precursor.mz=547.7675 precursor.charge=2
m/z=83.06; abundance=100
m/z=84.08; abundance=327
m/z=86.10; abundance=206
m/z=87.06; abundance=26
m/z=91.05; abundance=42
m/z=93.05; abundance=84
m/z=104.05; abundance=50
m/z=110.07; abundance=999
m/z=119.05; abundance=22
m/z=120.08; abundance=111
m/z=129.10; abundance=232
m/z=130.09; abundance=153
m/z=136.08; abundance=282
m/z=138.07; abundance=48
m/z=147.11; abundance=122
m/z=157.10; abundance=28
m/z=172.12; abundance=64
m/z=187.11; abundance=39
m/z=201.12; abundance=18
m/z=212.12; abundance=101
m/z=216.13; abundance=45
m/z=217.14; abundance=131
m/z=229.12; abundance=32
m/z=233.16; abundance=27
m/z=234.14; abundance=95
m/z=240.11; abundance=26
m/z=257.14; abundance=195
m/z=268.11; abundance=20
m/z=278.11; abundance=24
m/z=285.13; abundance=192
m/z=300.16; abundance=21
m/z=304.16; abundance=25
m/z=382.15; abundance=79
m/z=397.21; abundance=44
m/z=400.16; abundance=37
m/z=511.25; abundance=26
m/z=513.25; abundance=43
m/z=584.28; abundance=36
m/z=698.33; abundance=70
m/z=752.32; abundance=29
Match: HFDLANYSK - 99%
PTMs: none
Elemental formula: C50H71N13O15
Calculated mass: 1093.5193 Da
Intensity explained: 80%
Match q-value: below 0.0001
From protein: UDP-glucose 6-dehydrogenase (BG04_3430, A0A0B6AK39)
Residues: 389-397
Species: Priestia megaterium
Neutral mass: 1093.520 Da
Stretches of unproven order: H1-F2
Assignments: imm K-NH3 = 84.08 | imm L/I = 86.10 | imm N = 87.06 | imm H = 110.07 | imm F = 120.08 | y1-H2O = 129.10 | y1-NH3 = 130.09 | imm Y = 136.08 | y1 = 147.11 | int(DL-CO) = 201.12 | y2-H2O = 216.13 | int(DL) = 229.12 | y2 = 234.14 | a2 = 257.14 | int(NY) = 278.11 | b2 = 285.13 | int(DLA) = 300.16 | b3-H2O = 382.15 | y3 = 397.21 | b3 = 400.16 | y4 = 511.25 | b4 = 513.25 | b5 = 584.28 | b6 = 698.33

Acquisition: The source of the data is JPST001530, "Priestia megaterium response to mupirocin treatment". The analysed material came from Priestia megaterium NBRC 15308 = ATCC 14581. Recorded for this sample: strain: NBRC 15308 (ATCC 14581). The protein sample was treated with trypsin for digestion. MS instrument: Q Exactive.